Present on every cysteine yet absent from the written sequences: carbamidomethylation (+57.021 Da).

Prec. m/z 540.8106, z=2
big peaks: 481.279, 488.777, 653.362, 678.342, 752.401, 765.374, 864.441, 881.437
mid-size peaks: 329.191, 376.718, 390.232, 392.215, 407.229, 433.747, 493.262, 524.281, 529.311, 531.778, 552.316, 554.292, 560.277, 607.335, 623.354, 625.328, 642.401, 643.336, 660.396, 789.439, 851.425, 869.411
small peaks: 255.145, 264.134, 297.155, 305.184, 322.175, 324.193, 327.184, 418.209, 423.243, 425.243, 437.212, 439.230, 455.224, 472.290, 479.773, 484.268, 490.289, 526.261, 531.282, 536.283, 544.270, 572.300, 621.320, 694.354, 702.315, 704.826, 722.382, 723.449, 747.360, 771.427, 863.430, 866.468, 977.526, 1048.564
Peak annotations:
329.191 y3
529.311 y5
642.401 y6
390.232 y7++
866.468 y8
433.747 y8++
484.268 y9++
439.230 b4
552.316 b5
376.718 b7++
425.243 b8++
Assignment: LTSHISIPGR (0.90)
Modifications: none
Chemical formula: C47H81N15O14
Theoretical neutral mass: 1079.6087 Da
Precursor mass error: -1.9 ppm
Bonds covered: 7 of 9
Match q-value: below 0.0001
Stretches of unproven order: S6-I7, G9-R10
Looks chimeric with: VGASASVAIVSGQTSSAK, 3+, precursor 540.63. Ions: y3 305.184, y4 392.215, y5 493.262, b7 572.300, y6 621.320, y7 678.342, y8 765.374, y9 864.441, y10 977.526, y11 1048.564

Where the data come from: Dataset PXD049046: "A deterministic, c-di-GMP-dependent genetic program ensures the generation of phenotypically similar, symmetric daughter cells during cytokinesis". This sample is of Myxococcus xanthus origin. The study asks how the diguanylate cyclase DmxA is recruited to the cell division site in Myxococcus xanthus and how its cytokinesis-timed c-di-GMP burst yields phenotypically similar daughter cells. Proximity labelling with miniTurbo-tagged baits (DmxA, FtsK) versus an sfGFP-miniTurbo control was used in cephalexin-treated cells to find divisome partners. Sample details: material: cells; treatment: biotin 100 µM and cephalexin 35 µg/ml; time: 4 h; medium: 1% CTT liquid medium; extract: streptavidin enrichment of biotinylated proteins, on-bead tryptic digest. The proteins had been digested by trypsin. Fragment spectra were generated by HCD and measured on Orbitrap Exploris 480.